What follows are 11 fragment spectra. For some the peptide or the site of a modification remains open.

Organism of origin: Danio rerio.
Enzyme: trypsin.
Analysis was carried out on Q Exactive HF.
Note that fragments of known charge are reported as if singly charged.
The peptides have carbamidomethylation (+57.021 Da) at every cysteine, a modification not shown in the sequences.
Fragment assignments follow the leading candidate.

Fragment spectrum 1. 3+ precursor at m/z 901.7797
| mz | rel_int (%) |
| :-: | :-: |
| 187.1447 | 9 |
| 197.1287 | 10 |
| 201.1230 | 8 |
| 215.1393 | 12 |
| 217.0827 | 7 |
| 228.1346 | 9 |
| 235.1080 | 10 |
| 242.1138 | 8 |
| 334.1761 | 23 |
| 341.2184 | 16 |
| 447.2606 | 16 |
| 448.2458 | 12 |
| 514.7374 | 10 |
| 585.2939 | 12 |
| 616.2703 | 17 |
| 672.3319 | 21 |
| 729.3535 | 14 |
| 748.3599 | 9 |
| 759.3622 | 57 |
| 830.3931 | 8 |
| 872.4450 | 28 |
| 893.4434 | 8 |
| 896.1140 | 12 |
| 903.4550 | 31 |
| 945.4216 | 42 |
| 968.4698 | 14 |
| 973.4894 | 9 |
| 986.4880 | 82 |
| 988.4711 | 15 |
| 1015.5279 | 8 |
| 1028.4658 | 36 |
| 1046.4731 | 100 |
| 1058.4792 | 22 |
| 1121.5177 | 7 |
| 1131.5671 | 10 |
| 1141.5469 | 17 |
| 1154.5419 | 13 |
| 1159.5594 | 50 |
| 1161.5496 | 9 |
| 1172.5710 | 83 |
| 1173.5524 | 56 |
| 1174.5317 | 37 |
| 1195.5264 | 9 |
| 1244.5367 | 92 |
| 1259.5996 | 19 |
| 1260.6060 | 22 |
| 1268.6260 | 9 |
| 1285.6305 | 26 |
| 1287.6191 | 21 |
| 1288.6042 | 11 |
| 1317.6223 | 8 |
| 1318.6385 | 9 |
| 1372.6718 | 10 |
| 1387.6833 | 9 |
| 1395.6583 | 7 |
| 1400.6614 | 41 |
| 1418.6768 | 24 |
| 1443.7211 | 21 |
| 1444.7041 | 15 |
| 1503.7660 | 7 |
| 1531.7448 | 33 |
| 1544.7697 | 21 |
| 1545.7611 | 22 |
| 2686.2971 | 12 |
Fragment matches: internal-LT-CO at 187.1447, internal-LT-H2O at 197.1287, internal-LS at 201.1230, internal-LT at 215.1393, internal-TD at 217.0827, internal-NL at 228.1346, y4 at 448.2458, b9-H2O(2+) at 514.7374, y5 at 585.2939, b5 at 616.2703, y6 at 672.3319, b6 at 729.3535, y7 at 759.3622, b7 at 830.3931, y8 at 872.4450, p-NH3(3+) at 896.1140, b8 at 945.4216, y9-H2O at 968.4698, y9 at 986.4880, b9-H2O at 1028.4658, b9 at 1046.4731, a10 at 1131.5671, b10-H2O at 1141.5469, y10-H2O at 1154.5419, b10 at 1159.5594, y10 at 1172.5710, b11 at 1260.6060, y11-NH3 at 1268.6260, b12 at 1317.6223, b13-H2O at 1400.6614, b13 at 1418.6768, y13 at 1443.7211, a14 at 1503.7660, b14 at 1531.7448, y14 at 1544.7697, y14 iso1 at 1545.7611
Peptide call: TRDQDLTDTITGTLWNLSSHDSVK
Posterior probability: 99%

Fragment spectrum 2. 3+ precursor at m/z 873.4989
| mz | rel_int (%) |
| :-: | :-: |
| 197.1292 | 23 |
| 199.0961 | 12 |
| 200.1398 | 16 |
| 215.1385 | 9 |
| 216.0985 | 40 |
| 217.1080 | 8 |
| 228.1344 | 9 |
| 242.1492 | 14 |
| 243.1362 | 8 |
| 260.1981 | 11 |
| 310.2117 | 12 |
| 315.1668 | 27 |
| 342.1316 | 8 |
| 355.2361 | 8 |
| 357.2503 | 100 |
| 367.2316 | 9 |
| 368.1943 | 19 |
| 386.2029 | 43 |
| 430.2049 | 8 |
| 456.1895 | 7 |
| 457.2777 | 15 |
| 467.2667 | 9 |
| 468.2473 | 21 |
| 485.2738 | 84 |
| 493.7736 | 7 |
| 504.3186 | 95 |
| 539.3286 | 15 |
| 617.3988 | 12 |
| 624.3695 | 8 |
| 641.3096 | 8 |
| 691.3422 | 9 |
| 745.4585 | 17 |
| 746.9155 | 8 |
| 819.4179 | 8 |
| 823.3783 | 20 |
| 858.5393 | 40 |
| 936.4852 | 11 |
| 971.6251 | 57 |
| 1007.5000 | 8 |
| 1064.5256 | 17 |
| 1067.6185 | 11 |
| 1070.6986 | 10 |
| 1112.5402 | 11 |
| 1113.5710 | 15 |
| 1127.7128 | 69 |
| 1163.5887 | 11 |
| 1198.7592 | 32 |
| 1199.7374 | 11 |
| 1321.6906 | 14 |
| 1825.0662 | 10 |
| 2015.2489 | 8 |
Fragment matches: internal-VP at 197.1292, internal-QV-CO at 200.1398, internal-SQ at 216.0985, internal-QV at 228.1344, internal-LQ at 242.1492, y2 at 260.1981, internal-PVI at 310.2117, internal-VSQ at 315.1668, internal-PED at 342.1316, internal-LLQ at 355.2361, y3 at 357.2503, internal-PVIG at 367.2316, b4-H2O at 368.1943, b4 at 386.2029, a5 at 457.2777, b5-H2O at 467.2667, b5-NH3 at 468.2473, b5 at 485.2738, y4 at 504.3186, y5 at 617.3988, y6 at 745.4585, y7 at 858.5393, y8 at 971.6251, y20(2+) at 1067.6185, y9 at 1070.6986, y10 at 1127.7128, y11 at 1198.7592
Peptide call: AVSQVPVIGPEDDLAGVLLQLFPLK
Posterior probability: 99%

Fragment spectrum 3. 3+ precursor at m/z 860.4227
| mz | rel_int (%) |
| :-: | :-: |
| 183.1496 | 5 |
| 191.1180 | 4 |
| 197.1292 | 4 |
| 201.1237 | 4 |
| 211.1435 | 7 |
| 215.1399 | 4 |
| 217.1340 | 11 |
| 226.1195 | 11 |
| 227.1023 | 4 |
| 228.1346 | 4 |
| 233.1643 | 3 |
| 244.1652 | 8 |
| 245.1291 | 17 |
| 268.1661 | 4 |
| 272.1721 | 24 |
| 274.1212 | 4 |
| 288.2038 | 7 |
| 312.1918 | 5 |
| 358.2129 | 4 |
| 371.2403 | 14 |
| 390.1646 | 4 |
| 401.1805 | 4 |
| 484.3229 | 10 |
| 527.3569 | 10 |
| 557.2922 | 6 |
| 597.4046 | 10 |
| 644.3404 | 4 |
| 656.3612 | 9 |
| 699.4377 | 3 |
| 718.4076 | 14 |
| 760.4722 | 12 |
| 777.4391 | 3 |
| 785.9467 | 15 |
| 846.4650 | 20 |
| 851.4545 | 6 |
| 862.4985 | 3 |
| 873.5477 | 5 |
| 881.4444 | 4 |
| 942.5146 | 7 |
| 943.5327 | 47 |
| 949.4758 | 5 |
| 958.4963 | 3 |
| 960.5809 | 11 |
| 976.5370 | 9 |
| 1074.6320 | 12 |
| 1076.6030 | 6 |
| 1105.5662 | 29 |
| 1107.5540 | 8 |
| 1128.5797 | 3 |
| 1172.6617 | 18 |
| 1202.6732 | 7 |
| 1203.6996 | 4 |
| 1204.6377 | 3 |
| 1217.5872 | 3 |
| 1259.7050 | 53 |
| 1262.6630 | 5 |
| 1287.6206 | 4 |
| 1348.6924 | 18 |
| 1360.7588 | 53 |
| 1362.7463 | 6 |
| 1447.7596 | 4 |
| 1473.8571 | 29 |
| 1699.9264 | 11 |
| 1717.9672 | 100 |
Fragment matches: b3 at 401.1805, y5 at 527.3569, y7 at 699.4377, y8 at 862.4985, y9 at 976.5370, y11 at 1172.6617, y12 at 1259.7050
Peptide call: VDWETDWPQYSPVNYTAPAVLK
Posterior probability: 90%

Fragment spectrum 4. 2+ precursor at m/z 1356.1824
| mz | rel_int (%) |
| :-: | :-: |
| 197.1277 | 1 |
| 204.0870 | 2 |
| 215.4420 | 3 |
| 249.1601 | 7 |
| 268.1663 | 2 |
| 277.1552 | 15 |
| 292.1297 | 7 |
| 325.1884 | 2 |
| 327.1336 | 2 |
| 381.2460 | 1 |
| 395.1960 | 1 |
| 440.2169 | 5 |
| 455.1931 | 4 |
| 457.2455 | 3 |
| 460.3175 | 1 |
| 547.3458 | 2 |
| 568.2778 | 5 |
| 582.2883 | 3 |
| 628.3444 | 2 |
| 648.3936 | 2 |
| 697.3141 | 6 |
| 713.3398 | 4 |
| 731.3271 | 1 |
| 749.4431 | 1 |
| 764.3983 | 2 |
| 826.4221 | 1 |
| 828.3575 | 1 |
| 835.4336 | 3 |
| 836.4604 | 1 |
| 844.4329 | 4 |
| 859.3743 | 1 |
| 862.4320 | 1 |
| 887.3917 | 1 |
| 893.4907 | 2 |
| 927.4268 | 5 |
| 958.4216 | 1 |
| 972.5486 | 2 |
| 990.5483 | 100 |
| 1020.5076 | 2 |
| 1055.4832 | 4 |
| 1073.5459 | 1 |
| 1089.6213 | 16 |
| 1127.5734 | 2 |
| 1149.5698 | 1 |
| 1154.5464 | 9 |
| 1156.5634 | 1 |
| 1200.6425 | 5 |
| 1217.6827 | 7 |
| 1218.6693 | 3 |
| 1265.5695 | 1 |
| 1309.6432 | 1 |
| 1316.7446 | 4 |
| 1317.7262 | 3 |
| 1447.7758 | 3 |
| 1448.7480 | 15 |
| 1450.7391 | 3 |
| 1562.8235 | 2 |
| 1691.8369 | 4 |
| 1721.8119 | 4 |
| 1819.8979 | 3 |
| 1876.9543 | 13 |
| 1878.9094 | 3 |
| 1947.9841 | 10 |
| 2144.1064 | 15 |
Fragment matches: internal-PV at 197.1277, a2 at 249.1601, internal-PVA at 268.1663, b2 at 277.1552, internal-YQ at 292.1297, internal-QPV at 325.1884, internal-YY at 327.1336, b3 at 440.2169, internal-YYQ at 455.1931, y4 at 460.3175, y5 at 547.3458, b4 at 568.2778, y6 at 648.3936, y7 at 749.4431, b6 at 764.3983, b7 at 835.4336, y8 at 836.4604, y9 at 893.4907, y10-H2O at 972.5486, y10 at 990.5483, b10 at 1020.5076, y11 at 1089.6213, y23-H2O(2+) at 1127.5734, b11 at 1149.5698, y12-NH3 at 1200.6425, y12 at 1217.6827, y13 at 1316.7446, y14 at 1447.7758, y15 at 1562.8235, y16 at 1691.8369, b16 at 1721.8119, y18 at 1819.8979, y19 at 1876.9543, y20 at 1947.9841, y22 at 2144.1064
Peptide call: IYYQPVAGGAEDMVQVPGSTTSTVLK
Posterior probability: 99%

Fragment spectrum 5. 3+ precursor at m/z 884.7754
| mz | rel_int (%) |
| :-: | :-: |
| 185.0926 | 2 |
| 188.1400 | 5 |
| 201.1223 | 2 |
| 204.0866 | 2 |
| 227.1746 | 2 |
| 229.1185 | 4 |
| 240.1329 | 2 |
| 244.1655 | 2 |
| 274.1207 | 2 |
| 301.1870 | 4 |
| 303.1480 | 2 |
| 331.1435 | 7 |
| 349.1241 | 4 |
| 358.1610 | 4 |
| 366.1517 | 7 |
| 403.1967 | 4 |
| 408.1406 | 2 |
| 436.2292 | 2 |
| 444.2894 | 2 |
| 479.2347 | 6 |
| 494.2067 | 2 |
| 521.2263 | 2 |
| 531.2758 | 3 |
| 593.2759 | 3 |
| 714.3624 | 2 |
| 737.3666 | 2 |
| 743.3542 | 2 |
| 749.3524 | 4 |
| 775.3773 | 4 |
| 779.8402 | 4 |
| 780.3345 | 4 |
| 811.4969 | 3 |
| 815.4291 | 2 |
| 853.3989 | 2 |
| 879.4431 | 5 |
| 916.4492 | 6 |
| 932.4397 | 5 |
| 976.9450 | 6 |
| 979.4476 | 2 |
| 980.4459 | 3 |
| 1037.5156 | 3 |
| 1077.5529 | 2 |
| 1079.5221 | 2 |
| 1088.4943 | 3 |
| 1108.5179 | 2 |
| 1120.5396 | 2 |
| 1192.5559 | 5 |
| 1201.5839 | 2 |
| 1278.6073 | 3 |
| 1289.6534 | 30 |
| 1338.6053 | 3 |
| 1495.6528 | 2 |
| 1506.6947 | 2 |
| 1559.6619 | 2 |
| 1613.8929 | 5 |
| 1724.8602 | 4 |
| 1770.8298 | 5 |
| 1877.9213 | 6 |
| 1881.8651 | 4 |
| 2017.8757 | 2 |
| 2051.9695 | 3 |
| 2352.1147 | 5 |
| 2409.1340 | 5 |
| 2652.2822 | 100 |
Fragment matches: y8(2+) at 436.2292, b12 at 1201.5839, b13 at 1338.6053
Peptide call: SQNPLDSSISTAHITQTSAPTDPRK
Posterior probability: 60%

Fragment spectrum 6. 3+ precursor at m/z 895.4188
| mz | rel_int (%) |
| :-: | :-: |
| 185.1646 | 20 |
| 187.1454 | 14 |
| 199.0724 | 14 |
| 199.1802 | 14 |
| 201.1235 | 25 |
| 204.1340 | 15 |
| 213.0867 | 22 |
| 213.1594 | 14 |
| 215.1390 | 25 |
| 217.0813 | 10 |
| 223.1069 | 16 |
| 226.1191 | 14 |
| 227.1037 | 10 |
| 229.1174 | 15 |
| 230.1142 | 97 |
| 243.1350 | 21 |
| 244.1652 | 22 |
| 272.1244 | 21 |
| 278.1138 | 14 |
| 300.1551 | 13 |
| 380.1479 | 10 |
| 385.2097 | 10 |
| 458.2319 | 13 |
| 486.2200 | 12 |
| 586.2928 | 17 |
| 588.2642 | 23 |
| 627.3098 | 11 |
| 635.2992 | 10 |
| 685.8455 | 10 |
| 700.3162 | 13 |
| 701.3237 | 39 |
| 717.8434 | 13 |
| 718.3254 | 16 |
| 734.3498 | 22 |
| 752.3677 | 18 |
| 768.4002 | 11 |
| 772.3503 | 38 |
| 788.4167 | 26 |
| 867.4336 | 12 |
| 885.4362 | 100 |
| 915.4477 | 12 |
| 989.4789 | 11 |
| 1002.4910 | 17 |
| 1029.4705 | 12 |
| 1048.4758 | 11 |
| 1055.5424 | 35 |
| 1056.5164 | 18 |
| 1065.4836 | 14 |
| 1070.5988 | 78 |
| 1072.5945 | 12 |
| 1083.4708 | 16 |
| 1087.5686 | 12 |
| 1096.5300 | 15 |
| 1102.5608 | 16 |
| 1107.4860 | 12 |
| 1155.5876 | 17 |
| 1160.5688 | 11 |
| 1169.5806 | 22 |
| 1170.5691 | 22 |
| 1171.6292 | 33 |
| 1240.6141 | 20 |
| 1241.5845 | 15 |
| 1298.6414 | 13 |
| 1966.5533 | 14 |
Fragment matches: b2-NH3 at 213.0867, b2 at 230.1142, internal-IAD at 300.1551, b4 at 458.2319, y4 at 586.2928, b5-NH3 at 588.2642, y5 at 701.3237, b6-H2O at 734.3498, b6 at 752.3677, y6 at 772.3503, y7-H2O at 867.4336, y7 at 885.4362, b8 at 1029.4705, y9 at 1055.5424, b9-NH3 at 1083.4708, y10 at 1169.5806, y11 at 1240.6141
Peptide call: QTLDFFYNAGASEANGIIADEYFK
Posterior probability: 90%

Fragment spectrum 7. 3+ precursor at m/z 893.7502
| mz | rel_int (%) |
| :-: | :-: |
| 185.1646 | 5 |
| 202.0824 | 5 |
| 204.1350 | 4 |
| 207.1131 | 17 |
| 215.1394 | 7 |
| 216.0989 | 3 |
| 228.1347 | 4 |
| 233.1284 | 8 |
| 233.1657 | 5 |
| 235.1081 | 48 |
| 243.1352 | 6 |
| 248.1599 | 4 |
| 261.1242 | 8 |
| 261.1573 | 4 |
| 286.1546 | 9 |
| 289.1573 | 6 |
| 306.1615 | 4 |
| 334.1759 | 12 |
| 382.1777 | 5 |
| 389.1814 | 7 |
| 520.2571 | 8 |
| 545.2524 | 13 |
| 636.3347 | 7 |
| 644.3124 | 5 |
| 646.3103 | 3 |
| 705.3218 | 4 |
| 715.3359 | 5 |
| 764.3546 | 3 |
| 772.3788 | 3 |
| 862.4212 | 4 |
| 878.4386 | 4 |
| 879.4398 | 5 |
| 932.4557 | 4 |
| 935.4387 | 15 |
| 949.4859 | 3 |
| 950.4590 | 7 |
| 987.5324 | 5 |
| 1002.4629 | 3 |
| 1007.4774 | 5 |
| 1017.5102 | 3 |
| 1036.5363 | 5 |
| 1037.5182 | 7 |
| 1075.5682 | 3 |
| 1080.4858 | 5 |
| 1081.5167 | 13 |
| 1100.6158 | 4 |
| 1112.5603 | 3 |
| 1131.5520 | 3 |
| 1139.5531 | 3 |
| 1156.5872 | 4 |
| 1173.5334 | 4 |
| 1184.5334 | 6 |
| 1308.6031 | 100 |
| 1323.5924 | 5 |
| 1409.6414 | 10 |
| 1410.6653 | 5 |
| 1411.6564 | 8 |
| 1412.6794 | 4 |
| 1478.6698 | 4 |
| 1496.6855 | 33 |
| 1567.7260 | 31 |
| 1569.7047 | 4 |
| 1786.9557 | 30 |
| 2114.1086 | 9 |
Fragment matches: internal-GGS at 202.0824, a2 at 207.1131, internal-QV at 228.1347, b2 at 235.1081, y2 at 248.1599, internal-VW at 286.1546, b3 at 334.1759, b4 at 520.2571, y4 at 545.2524, y5 at 644.3124, y11(2+) at 705.3218, y6 at 772.3788, y7 at 935.4387, y19(2+) at 1080.4858, y20(2+) at 1173.5334, y10 at 1308.6031, y11 at 1409.6414, y12-H2O at 1478.6698, y12 at 1496.6855, y13 at 1567.7260
Peptide call: YAVWFGGSMLASTPEFYQVCHTK
Posterior probability: 99%

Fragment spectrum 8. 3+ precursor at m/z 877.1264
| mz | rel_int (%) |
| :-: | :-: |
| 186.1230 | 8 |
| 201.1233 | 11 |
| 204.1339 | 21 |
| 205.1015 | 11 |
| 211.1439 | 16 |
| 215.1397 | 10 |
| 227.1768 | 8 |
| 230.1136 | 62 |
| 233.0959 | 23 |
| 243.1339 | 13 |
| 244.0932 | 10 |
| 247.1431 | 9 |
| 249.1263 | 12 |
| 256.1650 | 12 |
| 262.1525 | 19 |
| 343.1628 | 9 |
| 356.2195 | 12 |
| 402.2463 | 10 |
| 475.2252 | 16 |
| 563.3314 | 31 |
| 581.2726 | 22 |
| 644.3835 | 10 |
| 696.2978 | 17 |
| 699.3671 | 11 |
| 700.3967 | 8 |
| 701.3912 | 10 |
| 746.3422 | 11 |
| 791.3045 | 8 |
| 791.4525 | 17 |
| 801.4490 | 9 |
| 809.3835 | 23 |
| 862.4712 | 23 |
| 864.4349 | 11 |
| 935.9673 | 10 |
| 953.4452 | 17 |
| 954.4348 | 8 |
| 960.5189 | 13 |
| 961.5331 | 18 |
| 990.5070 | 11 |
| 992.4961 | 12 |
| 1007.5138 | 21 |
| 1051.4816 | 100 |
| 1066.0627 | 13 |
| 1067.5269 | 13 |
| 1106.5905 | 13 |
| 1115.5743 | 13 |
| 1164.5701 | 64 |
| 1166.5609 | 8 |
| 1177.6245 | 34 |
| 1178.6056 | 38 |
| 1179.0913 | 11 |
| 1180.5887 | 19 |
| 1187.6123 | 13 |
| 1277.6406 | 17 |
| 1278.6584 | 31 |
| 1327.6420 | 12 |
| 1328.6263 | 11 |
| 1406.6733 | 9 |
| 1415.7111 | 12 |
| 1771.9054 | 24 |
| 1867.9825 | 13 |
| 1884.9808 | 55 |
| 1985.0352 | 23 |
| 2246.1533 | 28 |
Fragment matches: b3 at 256.1650, internal-VQD at 343.1628, internal-LLE at 356.2195, y3 at 402.2463, y5 at 644.3835, y12-H2O(2+) at 699.3671, y6 at 791.4525, y7 at 862.4712, y8 at 961.5331, y18(2+) at 1066.0627, y10 at 1177.6245, y20-H2O(2+) at 1178.6056, y20-NH3(2+) at 1179.0913, y20(2+) at 1187.6123, y11 at 1278.6584, y12 at 1415.7111, y15 at 1771.9054, y16-NH3 at 1867.9825, y16 at 1884.9808, y19 at 2246.1533
Peptide call: VGVQDFVLLENHTSEVAFIENLR
Posterior probability: 99%

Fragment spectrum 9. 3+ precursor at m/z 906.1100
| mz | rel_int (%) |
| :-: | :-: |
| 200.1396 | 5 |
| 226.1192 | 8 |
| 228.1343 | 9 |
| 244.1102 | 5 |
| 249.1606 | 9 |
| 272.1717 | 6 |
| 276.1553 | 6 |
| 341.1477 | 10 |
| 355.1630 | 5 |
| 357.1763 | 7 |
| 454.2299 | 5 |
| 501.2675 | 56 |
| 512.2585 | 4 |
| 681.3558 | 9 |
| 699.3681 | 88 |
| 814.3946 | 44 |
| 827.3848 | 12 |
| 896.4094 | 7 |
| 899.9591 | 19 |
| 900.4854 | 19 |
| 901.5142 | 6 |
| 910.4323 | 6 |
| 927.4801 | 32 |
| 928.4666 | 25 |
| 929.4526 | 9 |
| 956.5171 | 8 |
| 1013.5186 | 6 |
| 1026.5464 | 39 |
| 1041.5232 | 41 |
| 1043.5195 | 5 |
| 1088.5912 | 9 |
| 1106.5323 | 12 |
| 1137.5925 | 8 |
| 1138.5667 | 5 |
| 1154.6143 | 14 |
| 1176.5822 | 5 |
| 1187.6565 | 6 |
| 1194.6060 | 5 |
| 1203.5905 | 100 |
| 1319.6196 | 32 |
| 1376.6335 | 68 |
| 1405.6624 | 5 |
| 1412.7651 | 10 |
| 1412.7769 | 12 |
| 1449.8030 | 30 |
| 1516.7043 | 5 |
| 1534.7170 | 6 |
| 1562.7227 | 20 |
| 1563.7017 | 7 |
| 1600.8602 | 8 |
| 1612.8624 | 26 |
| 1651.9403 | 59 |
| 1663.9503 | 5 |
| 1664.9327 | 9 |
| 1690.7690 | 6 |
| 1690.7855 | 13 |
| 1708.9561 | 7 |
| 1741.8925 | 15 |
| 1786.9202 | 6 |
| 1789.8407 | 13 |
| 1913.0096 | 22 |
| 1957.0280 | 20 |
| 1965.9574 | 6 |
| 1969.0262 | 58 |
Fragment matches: internal-QV-CO at 200.1396, internal-PQ at 226.1192, internal-QV at 228.1343, internal-GW at 244.1102, y2 at 276.1553, internal-PQE at 355.1630, y4 at 501.2675, b9-H2O(2+) at 512.2585, y6-H2O at 681.3558, y6 at 699.3681, y7 at 814.3946, b7 at 827.3848, b8-H2O at 910.4323, y8 at 927.4801, y9 at 1026.5464, b9 at 1041.5232, y10 at 1154.6143, b11 at 1319.6196, b12 at 1376.6335, a13 at 1534.7170, b13 at 1562.7227, b14 at 1690.7690, b15 at 1789.8407
Peptide call: RPDLTEDTLYDGWQVLDPTPQEK
Posterior probability: 99%

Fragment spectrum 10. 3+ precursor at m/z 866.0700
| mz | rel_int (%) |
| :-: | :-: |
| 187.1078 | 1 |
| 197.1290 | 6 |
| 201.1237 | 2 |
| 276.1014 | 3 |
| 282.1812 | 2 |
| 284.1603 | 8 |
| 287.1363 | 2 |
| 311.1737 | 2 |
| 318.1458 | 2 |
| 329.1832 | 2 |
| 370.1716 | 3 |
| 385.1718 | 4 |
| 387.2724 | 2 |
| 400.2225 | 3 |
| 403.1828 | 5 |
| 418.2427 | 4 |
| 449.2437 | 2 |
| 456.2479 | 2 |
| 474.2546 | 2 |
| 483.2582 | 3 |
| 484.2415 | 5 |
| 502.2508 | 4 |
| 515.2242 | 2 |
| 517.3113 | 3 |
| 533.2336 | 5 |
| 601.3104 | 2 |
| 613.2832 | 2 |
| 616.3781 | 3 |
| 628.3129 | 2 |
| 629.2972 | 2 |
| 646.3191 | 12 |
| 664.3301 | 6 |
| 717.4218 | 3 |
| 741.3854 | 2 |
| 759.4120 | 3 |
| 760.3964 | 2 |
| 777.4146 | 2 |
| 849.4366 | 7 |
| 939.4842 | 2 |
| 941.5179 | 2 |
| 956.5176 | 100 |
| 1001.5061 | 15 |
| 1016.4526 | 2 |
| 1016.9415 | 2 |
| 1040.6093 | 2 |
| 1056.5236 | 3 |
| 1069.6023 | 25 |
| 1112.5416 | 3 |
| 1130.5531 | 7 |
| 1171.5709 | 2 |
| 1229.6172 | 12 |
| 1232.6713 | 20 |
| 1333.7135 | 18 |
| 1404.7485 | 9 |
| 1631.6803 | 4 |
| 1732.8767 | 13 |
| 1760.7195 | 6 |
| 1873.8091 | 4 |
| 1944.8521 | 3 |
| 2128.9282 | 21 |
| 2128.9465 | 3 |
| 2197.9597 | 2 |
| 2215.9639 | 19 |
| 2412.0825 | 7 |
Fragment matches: b3 at 282.1812, internal-PVS at 284.1603, y4 at 418.2427, y5 at 517.3113, internal-PSALED at 613.2832, y6 at 616.3781, y7 at 717.4218, y9 at 941.5179, y11 at 1171.5709, y15 at 1631.6803, y16 at 1760.7195, y17 at 1873.8091, y18 at 1944.8521, y20 at 2128.9282, y21-H2O at 2197.9597, y21 at 2215.9639, y23 at 2412.0825
Peptide call: AIPVSPSALEDDDDDDSHTVVATAR
Posterior probability: 99%

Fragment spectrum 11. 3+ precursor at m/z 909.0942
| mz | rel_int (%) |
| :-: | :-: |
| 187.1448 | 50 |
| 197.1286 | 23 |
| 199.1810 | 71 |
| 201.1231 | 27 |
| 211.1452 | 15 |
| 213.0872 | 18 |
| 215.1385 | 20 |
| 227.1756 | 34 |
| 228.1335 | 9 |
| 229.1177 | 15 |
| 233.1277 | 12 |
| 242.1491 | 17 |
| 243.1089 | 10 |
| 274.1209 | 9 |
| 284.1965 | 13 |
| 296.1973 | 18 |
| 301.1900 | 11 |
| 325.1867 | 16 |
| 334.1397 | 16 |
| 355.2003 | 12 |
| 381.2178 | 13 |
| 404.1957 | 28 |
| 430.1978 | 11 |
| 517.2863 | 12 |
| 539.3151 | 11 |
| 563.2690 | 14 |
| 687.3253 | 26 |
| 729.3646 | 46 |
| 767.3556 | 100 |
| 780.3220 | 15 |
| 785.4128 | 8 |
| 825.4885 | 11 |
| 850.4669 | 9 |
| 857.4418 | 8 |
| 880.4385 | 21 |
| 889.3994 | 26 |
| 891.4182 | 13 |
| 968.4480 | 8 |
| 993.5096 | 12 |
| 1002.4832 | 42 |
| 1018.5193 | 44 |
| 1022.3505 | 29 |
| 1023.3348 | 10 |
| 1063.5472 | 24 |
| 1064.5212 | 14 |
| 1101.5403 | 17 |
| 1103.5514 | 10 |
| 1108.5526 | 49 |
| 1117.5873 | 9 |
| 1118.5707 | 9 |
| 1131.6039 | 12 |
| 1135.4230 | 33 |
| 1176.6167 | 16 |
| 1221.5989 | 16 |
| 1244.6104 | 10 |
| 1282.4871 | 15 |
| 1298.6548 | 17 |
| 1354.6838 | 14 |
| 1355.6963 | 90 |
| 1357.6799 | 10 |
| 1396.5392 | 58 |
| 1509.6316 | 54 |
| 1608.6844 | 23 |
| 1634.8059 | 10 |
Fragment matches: a2 at 199.1810, b2 at 227.1756, b3 at 284.1965, y15(2+) at 968.4480, b9 at 1018.5193, y7 at 1022.3505, b10 at 1117.5873, y8 at 1135.4230, y9 at 1282.4871, y10 at 1396.5392, y11 at 1509.6316, y12 at 1608.6844
Peptide call: LLGFTEEVEVVLNFICECECHK
Posterior probability: 90%